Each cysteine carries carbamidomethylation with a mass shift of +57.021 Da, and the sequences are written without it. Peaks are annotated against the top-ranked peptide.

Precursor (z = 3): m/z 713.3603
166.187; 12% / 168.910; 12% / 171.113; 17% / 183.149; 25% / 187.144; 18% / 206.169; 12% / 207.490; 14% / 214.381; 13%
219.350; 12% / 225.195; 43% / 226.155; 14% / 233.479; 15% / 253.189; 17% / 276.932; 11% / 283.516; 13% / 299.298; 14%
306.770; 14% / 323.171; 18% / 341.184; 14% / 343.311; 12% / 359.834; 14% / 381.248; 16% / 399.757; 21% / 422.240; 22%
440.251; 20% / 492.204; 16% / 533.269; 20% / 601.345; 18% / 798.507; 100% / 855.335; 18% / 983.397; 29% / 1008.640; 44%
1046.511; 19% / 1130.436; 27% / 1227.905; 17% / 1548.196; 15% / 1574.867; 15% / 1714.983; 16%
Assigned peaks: 798.51 (y8+) | 399.76 (y8++) | 1008.64 (y10+) | 171.11 (b2+) | 855.34 (b9+) | 983.40 (b11+) | 1130.44 (b12+) | 341.18 (int. PGVS) | 440.25 (int. PGVSV)
First choice: AVSGTVSDNAGM[+15.9949]PLPGVSVLVK with an aluminium ion in place of three protons (+23.958 Da); the site is not settled
Confidence: weak

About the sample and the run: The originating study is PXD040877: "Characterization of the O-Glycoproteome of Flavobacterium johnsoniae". Taxon: Flavobacterium johnsoniae UW101. Recorded for this sample: strain: UW101; extract: SDS-PAGE gel bands, trypsin digest. The digestion used trypsin. Instrument: Orbitrap Fusion Lumos.